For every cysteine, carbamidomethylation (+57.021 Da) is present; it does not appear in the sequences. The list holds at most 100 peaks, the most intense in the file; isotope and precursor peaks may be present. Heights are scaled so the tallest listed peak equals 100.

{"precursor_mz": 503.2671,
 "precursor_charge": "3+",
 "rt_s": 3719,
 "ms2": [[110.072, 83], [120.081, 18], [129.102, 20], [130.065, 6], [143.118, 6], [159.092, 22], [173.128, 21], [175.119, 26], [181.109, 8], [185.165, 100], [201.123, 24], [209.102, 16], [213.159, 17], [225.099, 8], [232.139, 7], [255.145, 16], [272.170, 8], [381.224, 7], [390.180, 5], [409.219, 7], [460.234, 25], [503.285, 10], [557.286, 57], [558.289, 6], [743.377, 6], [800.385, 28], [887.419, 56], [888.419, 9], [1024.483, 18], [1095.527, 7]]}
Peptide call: VLSLAHSGWPGMPR (confident, 99%)
Calculated monoisotopic mass: 1506.7766 Da
Precursor error: +1.9 ppm
Backbone bonds with an ion: 10 of 13
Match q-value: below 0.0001
Assigned peaks:
110.072  imm(H)
159.092  imm(W)
173.128  internal-LS-CO
175.119  y1
181.109  internal-AH-CO
185.165  a2
201.123  internal-LS
209.102  internal-AH
213.159  b2
225.099  internal-HS
255.145  y2-NH3
272.170  y2
409.219  internal-SLAH
460.234  y4
557.286  y5
558.289  y5 isotope
743.377  y6
800.385  y7
887.419  y8
888.419  y8 isotope
1024.483  y9
1095.527  y10

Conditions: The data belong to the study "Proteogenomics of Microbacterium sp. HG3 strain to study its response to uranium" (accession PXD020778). This sample is of Microbacterium sp. origin. Sample conditions: strain: HG3. The proteins had been digested by trypsin. Data were collected on Q Exactive HF.